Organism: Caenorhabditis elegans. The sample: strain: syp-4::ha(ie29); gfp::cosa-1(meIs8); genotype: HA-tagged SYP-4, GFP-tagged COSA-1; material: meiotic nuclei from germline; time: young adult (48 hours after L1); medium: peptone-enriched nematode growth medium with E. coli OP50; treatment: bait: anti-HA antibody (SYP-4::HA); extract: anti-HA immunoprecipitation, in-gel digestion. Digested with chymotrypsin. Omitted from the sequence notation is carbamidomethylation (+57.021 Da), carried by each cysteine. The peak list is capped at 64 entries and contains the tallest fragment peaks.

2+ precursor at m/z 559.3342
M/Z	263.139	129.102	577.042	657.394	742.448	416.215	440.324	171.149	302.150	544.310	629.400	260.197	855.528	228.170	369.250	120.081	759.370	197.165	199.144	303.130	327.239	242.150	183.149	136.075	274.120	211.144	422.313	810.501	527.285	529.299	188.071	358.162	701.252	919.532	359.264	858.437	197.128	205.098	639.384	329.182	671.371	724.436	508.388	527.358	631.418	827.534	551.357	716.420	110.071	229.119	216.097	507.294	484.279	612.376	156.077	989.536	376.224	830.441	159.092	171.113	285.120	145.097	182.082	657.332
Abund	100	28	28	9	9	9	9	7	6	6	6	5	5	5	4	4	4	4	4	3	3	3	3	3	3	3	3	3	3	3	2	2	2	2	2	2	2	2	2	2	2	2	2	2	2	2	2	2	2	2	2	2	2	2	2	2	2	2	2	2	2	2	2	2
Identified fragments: 263.14 = y2+ +PF; 376.22 = y3+ +L; 919.53 = y8+; 199.14 = b2+ +VV; 327.24 = b3+ +K; 440.32 = b4+ +I; 527.36 = b5+ +S; 742.45 = b7+ +SQ; 855.53 = b8+ +L; 422.31 = b4-H2O+; 724.44 = b7-H2O+; 171.15 = a2+; 827.53 = a8+; 183.15 = int. LP-CO; 211.14 = int. LP; 216.10 = int. SQ; 228.17 = int. VK; 242.15 = int. QL; 285.12 = int. SSQ-H2O; 303.13 = int. SSQ; 329.18 = int. SQL; 416.22 = int. ISSQ; 120.08 = imm(F)
ID: VVKISSQLPF (0.99)
PTMs: none | Formula: C53H88N12O14 | Matched intensity: 53% | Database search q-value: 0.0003 | Residues the ladder does not order: S6-Q7, P9-F10